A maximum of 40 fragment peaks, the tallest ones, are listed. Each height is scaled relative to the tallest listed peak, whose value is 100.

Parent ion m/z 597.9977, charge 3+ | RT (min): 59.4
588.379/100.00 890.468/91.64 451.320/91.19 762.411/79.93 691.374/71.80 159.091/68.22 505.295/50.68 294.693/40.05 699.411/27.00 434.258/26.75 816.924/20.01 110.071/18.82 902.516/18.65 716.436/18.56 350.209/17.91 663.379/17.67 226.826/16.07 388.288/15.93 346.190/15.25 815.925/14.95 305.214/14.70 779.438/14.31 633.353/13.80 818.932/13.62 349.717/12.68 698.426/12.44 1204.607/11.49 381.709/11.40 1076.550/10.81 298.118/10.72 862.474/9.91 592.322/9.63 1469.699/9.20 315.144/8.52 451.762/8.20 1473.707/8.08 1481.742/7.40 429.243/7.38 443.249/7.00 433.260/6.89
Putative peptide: (+304.21)-EAWAQWQHK(+304.21) (0.99)
Formula: C71[13C]14H124N18[15N]4O20
Theoretical neutral mass: 1790.9713 Da
Error: -0.0 ppm
Cleavages seen: 8 of 8
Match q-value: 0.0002
Residues whose order the peaks leave open: none
Explained peaks:
110.071: imm(H)
159.091: imm(W)
294.693: y2++
305.214: intact tag
315.144: int. QW
350.209: y3-NH3++
434.258: b1
443.249: y4-NH3++
451.320: y1
451.762: y4++
505.295: b2
588.379: y2
592.322: precursor-NH3+++
663.379: a3
691.374: b3
698.426: y3-H2O
699.411: y3-NH3
716.436: y3
762.411: b4
862.474: a5
890.468: b5
902.516: y4
1076.550: b6
1204.607: b7

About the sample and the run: The peptides come from proteins digested with trypsin. Instrument: Orbitrap Fusion Lumos.